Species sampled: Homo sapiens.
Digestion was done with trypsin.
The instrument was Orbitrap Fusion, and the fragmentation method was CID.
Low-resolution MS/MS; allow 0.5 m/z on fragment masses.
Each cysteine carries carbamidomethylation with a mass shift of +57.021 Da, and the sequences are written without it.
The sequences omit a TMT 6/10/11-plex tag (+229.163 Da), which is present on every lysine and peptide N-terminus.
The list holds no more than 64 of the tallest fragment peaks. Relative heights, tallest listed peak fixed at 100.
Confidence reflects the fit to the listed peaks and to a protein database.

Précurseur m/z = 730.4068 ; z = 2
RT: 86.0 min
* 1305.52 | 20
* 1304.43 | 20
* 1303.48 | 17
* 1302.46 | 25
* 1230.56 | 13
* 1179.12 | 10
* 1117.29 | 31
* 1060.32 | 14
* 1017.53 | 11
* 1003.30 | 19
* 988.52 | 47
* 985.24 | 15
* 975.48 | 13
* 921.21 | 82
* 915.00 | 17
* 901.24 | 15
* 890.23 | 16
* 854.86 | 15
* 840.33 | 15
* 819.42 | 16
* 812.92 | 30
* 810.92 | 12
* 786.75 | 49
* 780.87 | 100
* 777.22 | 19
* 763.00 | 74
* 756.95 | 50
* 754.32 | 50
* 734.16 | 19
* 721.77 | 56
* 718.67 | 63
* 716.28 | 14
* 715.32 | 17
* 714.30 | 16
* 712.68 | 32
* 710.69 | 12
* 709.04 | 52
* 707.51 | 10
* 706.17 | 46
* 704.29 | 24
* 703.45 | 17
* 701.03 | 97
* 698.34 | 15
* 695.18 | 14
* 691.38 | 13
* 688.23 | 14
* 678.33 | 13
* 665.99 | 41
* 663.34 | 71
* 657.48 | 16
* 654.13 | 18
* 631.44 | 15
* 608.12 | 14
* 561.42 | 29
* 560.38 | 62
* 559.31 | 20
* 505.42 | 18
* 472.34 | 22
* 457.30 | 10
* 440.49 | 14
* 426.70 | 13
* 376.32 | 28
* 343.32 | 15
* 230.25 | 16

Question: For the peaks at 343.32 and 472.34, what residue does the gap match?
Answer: Observed difference: 129.02. Matching residue: glutamate (E). Residue mass: 129.04.

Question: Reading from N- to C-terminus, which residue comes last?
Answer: R = arginine.

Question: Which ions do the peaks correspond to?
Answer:
* 457.30 = y4
* 657.48 = y6 +SI
* 754.32 = y7 +P
* 901.24 = y8 +F
* 988.52 = y9 +S
* 1117.29 = y10 +E
* 343.32 = b1 +L
* 472.34 = b2 +E
* 559.31 = b3 +S
* 706.17 = b4 +F
* 688.23 = b4-H2O
* 678.33 = a4
* 721.77 = parent-H2O++

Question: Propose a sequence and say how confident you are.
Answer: LESFPSIGPQR (confidence 0.99)

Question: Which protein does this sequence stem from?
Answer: Calcineurin-binding protein cabin-1 (CABIN1, Q9Y6J0), residues 445 to 455.

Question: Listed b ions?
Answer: b1, b2, b3 and b4.